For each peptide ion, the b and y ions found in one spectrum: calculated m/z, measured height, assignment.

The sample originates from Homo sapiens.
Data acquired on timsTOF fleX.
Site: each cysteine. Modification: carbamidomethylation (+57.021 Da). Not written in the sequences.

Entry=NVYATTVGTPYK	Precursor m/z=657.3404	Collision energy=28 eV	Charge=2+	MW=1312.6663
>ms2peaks
377.182;100% (b3)
448.219;76% (b4)
508.277;25% (y4)
565.298;72% (y5)
650.314;74% (b6)
664.366;44% (y6)
866.462;52% (y8)
937.499;43% (y9)
1100.562;21% (y10)
END

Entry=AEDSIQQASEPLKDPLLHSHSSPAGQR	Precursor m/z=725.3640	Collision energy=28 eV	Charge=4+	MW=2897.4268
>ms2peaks
316.114;92% (b3)
403.146;74% (b4)
516.230;36% (b5)
528.289;57% (y5)
615.321;51% (y6)
693.865;65% (y13²⁺)
702.353;41% (y7)
772.347;58% (b7)
839.412;100% (y8)
843.384;52% (b8)
920.495;93% (y17²⁺)
926.444;36% (y9)
930.416;48% (b9)
1059.459;55% (b10)
1064.051;63% (y20²⁺)
1501.751;24% (y14)
END

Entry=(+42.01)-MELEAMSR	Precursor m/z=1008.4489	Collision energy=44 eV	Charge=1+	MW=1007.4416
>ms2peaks
464.229;70% (y4)
593.271;100% (y5)
616.265;24% (b5)
706.355;10% (y6)
747.305;46% (b6)
835.398;10% (y7)
END

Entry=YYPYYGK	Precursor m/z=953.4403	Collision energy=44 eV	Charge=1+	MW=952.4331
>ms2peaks
204.134;54% (y2)
367.198;76% (y3)
424.187;52% (b3)
530.261;53% (y4)
587.250;81% (b4)
627.314;100% (y5)
750.313;43% (b5)
790.377;37% (y6)
807.335;60% (b6)
END

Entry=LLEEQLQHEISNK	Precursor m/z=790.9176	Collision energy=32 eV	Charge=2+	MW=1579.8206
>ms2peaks
348.188;85% (y3)
356.218;18% (b3)
590.314;58% (y5)
613.319;67% (b5)
726.403;21% (b6)
727.373;64% (y6)
855.432;100% (y7)
991.521;38% (b8)
1096.575;35% (y9)
END

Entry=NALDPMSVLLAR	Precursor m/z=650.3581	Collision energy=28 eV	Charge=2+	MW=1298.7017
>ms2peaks
246.156;44% (y2)
299.171;56% (b3)
359.240;14% (y3)
414.198;91% (b4)
472.324;23% (y4)
511.251;21% (b5)
571.393;40% (y5)
642.292;23% (b6)
658.425;47% (y6)
729.324;13% (b7)
789.465;20% (y7)
886.518;100% (y8)
941.476;24% (b9)
1001.545;66% (y9)
1114.629;19% (y10)
1125.597;34% (b11)
END

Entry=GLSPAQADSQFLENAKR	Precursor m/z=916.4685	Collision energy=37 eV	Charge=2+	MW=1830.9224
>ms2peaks
488.294;76% (y4)
617.337;100% (y5)
740.357;21% (b8)
827.389;13% (b9)
877.489;9% (y7)
1092.580;46% (y9)
1207.607;43% (y10)
END

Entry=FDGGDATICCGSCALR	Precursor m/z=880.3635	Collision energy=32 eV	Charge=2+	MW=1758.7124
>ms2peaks
492.173;41% (b5)
663.324;33% (y6)
664.257;51% (b7)
777.341;56% (b8)
823.355;63% (y7)
937.372;100% (b9)
983.386;23% (y8)
1096.470;50% (y9)
1197.517;72% (y10)
1241.456;39% (b12)
END

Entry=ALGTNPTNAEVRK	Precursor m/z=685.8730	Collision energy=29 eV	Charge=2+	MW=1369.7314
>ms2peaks
457.241;51% (b5)
531.325;87% (y4)
602.362;100% (y5)
769.384;63% (b8)
817.453;71% (y7)
914.505;90% (y8)
969.464;84% (b10)
1028.548;54% (y9)
1129.596;69% (y10)
1186.617;86% (y11)
END

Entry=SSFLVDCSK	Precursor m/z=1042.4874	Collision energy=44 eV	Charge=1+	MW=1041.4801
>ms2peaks
322.140;98% (b3)
394.175;85% (y3)
509.202;63% (y4)
534.292;43% (b5)
608.271;100% (y5)
721.355;40% (y6)
809.350;49% (b7)
868.423;27% (y7)
955.455;51% (y8)
END

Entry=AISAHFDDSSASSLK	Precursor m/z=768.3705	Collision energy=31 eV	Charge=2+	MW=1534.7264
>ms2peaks
480.257;100% (b5)
505.298;73% (y5)
857.379;92% (b8)
1056.484;78% (y10)
1102.480;82% (b11)
END

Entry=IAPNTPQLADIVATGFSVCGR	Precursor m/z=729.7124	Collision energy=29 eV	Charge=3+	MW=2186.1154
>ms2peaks
282.181;62% (b3)
392.171;61% (y3)
442.208;64% (y8²⁺)
491.239;23% (y4)
497.272;31% (b5)
578.271;100% (y5)
676.835;86% (y13²⁺)
722.383;42% (b7)
725.340;40% (y6)
782.361;70% (y7)
883.409;56% (y8)
954.446;43% (y9)
1021.531;65% (b10)
1053.515;29% (y10)
1134.615;39% (b11)
1233.684;20% (b12)
1281.626;44% (y12)
1304.721;15% (b13)
END

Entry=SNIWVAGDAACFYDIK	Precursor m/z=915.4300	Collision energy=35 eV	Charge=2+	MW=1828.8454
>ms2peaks
315.166;100% (b3)
375.224;46% (y3)
501.246;44% (b4)
538.287;29% (y4)
600.314;84% (b5)
671.351;57% (b6)
685.356;30% (y5)
728.373;7% (b7)
843.400;14% (b8)
845.386;32% (y6)
914.437;55% (b9)
916.423;86% (y7)
985.474;25% (b10)
987.460;45% (y8)
1102.487;46% (y9)
1145.504;6% (b11)
1159.509;25% (y10)
1230.546;35% (y11)
1292.573;35% (b12)
1329.614;39% (y12)
1515.694;16% (y13)
END

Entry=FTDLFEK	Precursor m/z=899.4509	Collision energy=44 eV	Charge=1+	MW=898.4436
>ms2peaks
364.150;90% (b3)
423.224;100% (y3)
477.234;83% (b4)
536.308;64% (y4)
624.303;68% (b5)
752.383;95% (y6)
753.345;47% (b6)
END